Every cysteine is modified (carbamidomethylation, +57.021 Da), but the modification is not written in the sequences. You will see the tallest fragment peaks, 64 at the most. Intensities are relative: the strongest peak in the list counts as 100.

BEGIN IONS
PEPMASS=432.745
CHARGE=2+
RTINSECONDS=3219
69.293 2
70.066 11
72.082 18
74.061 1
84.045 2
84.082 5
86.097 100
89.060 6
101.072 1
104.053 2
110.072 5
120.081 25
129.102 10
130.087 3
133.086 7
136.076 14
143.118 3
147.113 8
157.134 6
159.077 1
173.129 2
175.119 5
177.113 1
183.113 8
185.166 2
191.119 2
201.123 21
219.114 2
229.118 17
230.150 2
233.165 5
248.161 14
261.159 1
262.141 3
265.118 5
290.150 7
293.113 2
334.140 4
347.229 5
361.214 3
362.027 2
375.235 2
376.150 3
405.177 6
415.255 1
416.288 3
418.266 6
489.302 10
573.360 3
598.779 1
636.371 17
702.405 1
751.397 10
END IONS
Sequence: LDFAAVTK
Estimated confidence: 99%
Other possibilities: none in contention
Monoisotopic mass: 863.4753 Da; Explained intensity: 72%; Backbone bonds with an ion: 7 of 7
Peak assignments: 86.097 imm(L/I); 120.081 imm(F); 201.123 a2; 72.082 imm(V); 636.371 y6; 229.118 b2; 248.161 y2; 751.397 y7; 489.302 y5; 129.102 y1-H2O; 147.113 y1; 290.150 int. FAA; 418.266 y4; 405.177 int. DFAA; 84.082 imm(K-NH3); 347.229 y3; 334.140 int. DFA; 130.087 y1-NH3; 219.114 int. FA; 230.150 y2-H2O; 191.119 int. FA-CO; 74.061 imm(T)

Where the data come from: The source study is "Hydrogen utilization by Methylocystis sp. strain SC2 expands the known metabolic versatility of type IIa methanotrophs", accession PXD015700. Organism: Methylocystis hydrogenophila. Recorded for this sample: strain: SC2; material: cells. Digestion enzyme: trypsin. Spectrometer: Q Exactive.